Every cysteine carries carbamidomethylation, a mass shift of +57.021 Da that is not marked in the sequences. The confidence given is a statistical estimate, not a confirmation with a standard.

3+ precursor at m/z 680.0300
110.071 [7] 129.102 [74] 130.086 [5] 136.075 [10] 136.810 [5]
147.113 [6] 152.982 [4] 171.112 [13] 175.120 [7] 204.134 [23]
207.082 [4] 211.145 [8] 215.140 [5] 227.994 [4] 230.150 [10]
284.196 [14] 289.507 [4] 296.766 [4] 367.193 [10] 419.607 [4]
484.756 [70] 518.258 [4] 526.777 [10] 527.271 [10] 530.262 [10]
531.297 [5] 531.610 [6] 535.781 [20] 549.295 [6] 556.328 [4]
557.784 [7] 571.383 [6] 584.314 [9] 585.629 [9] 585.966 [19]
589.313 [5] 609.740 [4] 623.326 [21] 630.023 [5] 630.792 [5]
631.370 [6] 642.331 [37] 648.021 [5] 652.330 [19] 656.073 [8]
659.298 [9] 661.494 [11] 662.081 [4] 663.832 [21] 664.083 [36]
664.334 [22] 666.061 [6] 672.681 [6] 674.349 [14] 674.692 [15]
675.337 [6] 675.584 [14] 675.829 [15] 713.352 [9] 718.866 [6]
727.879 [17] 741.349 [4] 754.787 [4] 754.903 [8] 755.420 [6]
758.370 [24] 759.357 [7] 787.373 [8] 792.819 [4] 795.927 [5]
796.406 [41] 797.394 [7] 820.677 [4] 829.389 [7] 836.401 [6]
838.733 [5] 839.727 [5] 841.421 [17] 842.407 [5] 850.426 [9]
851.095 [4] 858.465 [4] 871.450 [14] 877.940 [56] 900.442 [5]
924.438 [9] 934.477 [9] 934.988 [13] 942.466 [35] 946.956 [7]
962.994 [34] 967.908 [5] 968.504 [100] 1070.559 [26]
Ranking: {"LGIYHEQTKPLVEYYGK": 0.90}
Modifications: none
Chemical formula: C96H144N22O27
Matched intensity: 64%
Identified fragments: immonium H = 110.071, y1-H2O = 129.102, y1-NH3 = 130.086, immonium Y = 136.075, y1 = 147.113, b2 = 171.112, y2 = 204.134, int. PL = 211.145, int. TK = 230.150, b3 = 284.196, y3 = 367.193, y8(2+) = 484.756, b9-H2O(2+) = 526.777, b9-NH3(2+) = 527.271, y4 = 530.262, b9(2+) = 535.781, b5 = 584.314, y14(3+) = 585.629, y15(3+) = 623.326, y16(3+) = 642.331, y5 = 659.298, p-NH3(3+) = 674.349, b6 = 713.352, y12-H2O(2+) = 718.866, y12(2+) = 727.879, y6-NH3 = 741.349, b13(2+) = 754.903, y6 = 758.370, y13(2+) = 796.406, b7 = 841.421, y7 = 871.450, y14(2+) = 877.940, y15(2+) = 934.477, b8 = 942.466, y16(2+) = 962.994, y8 = 968.504, b9 = 1070.559

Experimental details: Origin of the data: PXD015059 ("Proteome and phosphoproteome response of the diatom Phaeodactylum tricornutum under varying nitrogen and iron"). Recorded for this sample: organism: Phaeodactylum tricornutum; material: cells. enzyme=trypsin. Measurements were performed with LTQ Orbitrap Velos as the instrument.